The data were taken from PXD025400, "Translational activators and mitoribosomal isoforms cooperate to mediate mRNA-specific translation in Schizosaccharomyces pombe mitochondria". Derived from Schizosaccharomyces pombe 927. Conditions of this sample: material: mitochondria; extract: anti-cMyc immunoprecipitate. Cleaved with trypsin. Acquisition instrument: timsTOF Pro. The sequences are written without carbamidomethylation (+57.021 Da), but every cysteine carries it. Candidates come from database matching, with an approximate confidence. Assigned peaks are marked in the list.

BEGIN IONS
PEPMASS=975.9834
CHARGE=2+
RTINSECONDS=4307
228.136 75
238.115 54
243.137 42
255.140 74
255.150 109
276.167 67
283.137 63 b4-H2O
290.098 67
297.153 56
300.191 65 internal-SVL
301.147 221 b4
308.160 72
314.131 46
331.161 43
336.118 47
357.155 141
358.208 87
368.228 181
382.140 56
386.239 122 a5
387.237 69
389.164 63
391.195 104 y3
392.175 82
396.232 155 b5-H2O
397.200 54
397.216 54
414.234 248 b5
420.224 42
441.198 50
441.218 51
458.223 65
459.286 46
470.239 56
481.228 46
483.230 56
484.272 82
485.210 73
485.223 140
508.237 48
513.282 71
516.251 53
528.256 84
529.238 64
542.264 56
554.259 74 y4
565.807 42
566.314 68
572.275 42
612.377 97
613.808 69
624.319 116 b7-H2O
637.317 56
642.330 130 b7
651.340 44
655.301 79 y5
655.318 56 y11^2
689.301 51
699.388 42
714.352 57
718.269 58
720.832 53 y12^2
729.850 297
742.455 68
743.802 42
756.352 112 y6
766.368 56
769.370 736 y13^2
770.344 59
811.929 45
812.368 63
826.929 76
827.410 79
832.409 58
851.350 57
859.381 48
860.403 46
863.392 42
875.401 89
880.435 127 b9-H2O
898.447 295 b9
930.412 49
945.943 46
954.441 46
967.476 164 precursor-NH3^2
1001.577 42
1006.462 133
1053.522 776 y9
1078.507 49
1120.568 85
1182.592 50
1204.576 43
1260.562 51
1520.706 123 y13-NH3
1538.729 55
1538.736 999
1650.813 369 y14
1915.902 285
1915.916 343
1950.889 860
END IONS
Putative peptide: GGSVLPMQQPSLTTYESR
Estimated confidence: 99%
Other candidates: n/a
PTMs: none | Formula: C83H135N23O29S | Monoisotopic mass: 1949.9517 Da | Precursor error: +0.3 ppm | Explained intensity: 36% | Backbone bonds with an ion: 9 of 17 | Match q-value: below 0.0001 | From protein: Alpha-glucosidase (agl1, Q9C0Y4) | Location: 837-854 | Neutral mass: 1949.952 Da